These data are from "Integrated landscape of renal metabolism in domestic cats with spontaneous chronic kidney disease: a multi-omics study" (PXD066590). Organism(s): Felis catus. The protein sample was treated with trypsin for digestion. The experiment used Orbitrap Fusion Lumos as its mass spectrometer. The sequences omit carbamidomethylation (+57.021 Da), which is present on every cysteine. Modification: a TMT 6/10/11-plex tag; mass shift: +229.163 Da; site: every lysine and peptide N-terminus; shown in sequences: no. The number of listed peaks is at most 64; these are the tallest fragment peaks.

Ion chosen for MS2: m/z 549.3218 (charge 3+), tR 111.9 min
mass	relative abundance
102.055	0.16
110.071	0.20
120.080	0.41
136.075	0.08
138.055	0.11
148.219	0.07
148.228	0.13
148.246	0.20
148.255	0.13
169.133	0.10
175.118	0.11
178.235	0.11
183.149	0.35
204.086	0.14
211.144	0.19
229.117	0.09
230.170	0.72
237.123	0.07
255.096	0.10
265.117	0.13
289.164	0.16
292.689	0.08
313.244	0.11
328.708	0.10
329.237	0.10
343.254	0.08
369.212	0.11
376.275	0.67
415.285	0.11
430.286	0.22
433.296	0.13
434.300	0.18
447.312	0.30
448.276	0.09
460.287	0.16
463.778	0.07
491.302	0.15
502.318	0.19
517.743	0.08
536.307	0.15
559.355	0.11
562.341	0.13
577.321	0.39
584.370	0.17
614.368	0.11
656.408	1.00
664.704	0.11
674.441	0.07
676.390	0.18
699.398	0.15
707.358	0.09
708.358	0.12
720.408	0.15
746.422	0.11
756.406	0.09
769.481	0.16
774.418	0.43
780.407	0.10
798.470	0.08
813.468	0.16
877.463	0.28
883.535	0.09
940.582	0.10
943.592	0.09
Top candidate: SLM(ox)VSNIPVTAIR [99%]
Molecular formula: C69[13C]4H129N18[15N]O21S; Monoisotopic mass: 1644.9436 Da; Share of listed intensity explained: 32%; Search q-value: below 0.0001; Protein match: Dimethylglycine dehydrogenase (DMGDH, A0ABI7YBQ1); Precursor neutral mass: 1644.944 Da
Ions assigned: y1 = 175.118; whole tag = 230.170; y6^2 = 328.708; internal-PVTA = 369.212; b2 = 430.286; y4 = 460.287; y5 = 559.355; b3 = 577.321; y6 = 656.408; b4 = 676.390; b6-CH4SO = 813.468; b6 = 877.463; y8 = 883.535